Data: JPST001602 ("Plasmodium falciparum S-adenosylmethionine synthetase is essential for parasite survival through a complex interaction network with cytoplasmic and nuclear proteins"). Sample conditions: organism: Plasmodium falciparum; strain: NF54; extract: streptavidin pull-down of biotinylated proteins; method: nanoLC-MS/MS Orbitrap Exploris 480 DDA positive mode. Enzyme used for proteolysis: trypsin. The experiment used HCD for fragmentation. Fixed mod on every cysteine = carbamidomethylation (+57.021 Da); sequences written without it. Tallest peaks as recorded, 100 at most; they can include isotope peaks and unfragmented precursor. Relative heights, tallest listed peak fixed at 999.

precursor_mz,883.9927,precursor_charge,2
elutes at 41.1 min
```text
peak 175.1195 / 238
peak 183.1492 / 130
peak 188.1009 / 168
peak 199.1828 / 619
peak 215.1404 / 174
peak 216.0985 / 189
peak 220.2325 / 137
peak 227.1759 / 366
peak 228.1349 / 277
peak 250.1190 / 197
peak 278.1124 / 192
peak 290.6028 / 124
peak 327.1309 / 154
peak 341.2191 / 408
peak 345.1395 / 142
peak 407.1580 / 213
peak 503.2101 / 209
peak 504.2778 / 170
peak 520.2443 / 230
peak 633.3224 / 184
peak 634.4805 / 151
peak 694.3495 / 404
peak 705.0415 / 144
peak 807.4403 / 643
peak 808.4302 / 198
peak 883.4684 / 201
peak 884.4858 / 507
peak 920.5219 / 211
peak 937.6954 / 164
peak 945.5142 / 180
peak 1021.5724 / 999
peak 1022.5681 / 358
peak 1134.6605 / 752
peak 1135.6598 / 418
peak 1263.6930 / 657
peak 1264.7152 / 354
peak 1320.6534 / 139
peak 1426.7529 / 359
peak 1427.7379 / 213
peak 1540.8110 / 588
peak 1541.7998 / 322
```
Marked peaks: y1 (175.1195); a2 (199.1828); int(IT) (215.1404); b2 (227.1759); int(IN) (228.1349); int(NY-CO) (250.1190); int(NY) (278.1124); b3 (341.2191); int(NYE) (407.1580); b4 (504.2778); int(INYE) (520.2443); b5 (633.3224); y5 (694.3495); y6 (807.4403); y7 (920.5219); y8 (1021.5724); y8 M+1 (1022.5681); y9 (1134.6605); y9 M+1 (1135.6598); y10 (1263.6930); y11 (1426.7529); y12 (1540.8110)
First choice: IINYEITILYNEIR (99%)
Formula: C82H131N19O24; Precursor mass error: +5.3 ppm; Measured neutral mass: 1765.971 Da; Order not fixed by the main ion series: Y10-I13